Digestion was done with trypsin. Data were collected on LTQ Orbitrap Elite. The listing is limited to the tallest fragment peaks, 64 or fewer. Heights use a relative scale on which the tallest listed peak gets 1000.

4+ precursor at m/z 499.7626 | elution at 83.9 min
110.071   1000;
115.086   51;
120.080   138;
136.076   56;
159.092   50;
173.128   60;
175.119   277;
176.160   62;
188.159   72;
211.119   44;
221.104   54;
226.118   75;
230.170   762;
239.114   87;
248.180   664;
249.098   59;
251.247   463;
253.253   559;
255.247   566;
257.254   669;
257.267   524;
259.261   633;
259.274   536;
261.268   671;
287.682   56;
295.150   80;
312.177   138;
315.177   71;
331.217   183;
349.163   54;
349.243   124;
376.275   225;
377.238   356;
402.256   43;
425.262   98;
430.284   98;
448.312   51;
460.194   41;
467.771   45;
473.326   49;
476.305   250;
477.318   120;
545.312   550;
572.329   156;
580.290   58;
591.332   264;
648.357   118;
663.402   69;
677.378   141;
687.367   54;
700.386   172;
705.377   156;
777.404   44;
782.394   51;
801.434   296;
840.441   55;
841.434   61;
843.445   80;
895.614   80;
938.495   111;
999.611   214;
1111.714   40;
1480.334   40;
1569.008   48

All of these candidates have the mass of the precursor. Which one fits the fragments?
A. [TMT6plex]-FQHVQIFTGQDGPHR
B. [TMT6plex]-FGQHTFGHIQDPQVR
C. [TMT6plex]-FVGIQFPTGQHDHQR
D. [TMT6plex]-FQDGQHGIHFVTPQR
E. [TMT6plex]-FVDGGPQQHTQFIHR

Select E ([TMT6plex]-FVDGGPQQHTQFIHR). b and y ions matched: 3 for A, 2 for B, 3 for C, 2 for D and 12 for E.

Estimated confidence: secure, 99%
Peaks accounted for: 110.07 Imm-H; 120.08 Imm-F; 175.12 y1; 230.17 cleaved tag; 295.15 y2-NH3; 312.18 y2; 349.24 a1; 377.24 b1; 425.26 y3; 448.31 a2; 476.31 b2; 572.33 y4; 591.33 b3; 648.36 b4; 677.38 a5; 687.37 b5-H2O; 700.39 y5; 705.38 b5; 801.43 y6; 938.50 y7